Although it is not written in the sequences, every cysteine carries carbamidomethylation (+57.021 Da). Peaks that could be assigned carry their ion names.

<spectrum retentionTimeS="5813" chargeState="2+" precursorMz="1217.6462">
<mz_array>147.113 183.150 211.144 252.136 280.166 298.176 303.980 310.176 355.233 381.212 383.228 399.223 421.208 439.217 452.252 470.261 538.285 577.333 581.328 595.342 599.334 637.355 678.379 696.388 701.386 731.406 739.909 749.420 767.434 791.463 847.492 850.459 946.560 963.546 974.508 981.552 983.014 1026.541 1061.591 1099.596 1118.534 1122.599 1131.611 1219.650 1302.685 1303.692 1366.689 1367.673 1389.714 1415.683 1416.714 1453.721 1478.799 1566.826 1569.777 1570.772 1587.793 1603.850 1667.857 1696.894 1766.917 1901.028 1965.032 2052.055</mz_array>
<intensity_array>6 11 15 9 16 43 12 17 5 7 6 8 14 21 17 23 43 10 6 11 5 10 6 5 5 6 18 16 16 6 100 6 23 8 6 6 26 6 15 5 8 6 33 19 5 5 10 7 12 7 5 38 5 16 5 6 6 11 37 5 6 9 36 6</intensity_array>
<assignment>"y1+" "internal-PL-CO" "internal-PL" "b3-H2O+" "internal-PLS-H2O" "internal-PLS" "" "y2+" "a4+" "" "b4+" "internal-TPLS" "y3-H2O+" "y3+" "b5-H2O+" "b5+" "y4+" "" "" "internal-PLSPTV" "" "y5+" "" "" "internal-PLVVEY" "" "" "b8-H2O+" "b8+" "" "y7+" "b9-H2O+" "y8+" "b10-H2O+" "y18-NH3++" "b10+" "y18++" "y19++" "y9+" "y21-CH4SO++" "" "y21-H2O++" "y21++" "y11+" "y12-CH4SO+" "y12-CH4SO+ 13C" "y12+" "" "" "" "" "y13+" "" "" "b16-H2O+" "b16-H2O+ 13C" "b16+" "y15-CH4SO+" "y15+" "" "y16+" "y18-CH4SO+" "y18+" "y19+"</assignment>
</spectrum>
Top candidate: ATPLSPTVTLSM[Oxidation]SADVPLVVEYK
Confidence in the match: very strong
Other contenders: none found
Share of listed intensity explained: 84% | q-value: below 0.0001 | From protein: Proliferating cell nuclear antigen (PCNA, Q3ZBW4) | Protein's organism: Bos taurus

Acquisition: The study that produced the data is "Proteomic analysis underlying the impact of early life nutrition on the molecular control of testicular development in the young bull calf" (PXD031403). The sample was obtained from Bos taurus. The sample: material: testes parenchyma. Proteolytic enzyme: trypsin. Fragment spectra were generated by HCD and measured on Q Exactive.